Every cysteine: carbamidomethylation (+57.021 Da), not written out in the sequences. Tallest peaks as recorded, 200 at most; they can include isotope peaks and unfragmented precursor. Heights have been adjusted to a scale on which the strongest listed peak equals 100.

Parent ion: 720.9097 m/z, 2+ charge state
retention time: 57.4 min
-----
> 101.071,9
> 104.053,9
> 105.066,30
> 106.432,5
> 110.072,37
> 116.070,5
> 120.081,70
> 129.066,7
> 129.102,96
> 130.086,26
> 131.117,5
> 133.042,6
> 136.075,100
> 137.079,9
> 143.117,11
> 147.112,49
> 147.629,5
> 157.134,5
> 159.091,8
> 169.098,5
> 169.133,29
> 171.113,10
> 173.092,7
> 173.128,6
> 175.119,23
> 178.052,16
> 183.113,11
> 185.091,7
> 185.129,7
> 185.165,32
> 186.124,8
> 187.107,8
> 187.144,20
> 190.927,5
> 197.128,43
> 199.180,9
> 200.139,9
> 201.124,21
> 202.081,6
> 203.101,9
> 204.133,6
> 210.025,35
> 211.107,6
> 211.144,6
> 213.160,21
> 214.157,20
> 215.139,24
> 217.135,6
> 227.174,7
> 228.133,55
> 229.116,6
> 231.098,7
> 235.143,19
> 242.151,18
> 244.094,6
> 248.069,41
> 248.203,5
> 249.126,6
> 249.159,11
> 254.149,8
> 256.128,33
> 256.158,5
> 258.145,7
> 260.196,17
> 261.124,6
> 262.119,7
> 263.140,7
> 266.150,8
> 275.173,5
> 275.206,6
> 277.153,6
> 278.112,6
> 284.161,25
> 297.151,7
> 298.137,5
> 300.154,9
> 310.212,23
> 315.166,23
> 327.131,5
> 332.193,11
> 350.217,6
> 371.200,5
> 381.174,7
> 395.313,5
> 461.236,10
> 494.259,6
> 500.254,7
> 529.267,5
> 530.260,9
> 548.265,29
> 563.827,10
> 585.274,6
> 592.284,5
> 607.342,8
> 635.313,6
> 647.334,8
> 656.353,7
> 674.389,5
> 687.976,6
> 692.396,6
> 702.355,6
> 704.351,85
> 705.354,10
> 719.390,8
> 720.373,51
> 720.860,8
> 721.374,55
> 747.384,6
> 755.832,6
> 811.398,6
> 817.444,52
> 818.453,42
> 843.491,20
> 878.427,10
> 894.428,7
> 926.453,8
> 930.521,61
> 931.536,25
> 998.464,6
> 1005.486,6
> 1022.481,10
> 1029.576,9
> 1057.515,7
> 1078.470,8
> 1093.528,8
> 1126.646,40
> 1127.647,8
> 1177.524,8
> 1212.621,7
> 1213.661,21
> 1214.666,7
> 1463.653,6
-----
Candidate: LNSPVILGVSEGAGK [0.99]
Mass error: +4.5 ppm; Bonds covered: 13 of 14; Measured neutral mass: 1439.805 Da; Order not fixed by the main ion series: L1-N2
Fragment ions: 147.112 [y1], 204.133 [y2], 275.173 [y3], 332.193 [y4], 461.236 [y5], 548.265 [y6], 647.334 [y7], 704.351 [y8], 817.444 [y9], 930.521 [y10], 1029.576 [y11], 1126.646 [y12], 563.827 [y12^2], 1213.661 [y13], 607.342 [y13^2], 228.133 [b2], 315.166 [b3], 129.102 [y1-H2O], 130.086 [y1-NH3], 186.124 [y2-H2O], 187.107 [y2-NH3], 258.145 [y3-NH3], 530.260 [y6-H2O], 211.107 [b2-NH3], 297.151 [b3-H2O], 298.137 [b3-NH3], 494.259 [b5-NH3], 200.139 [a2], 266.150 [int SPV-H2O], 284.161 [int SPV], 310.212 [int PVI], 705.354 [y8 iso1], 818.453 [y9 iso1], 1127.647 [y12 iso1], 1214.666 [y13 iso1]

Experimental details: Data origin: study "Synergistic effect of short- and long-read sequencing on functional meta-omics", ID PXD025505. Sample conditions: organism: human gut metagenome; material: feces; clinical group: healthy; extract: protein fraction from sequential DNA/RNA/protein extraction, in-gel tryptic digest. The proteins had been digested by trypsin. Mass spectrometer used: Q Exactive HF.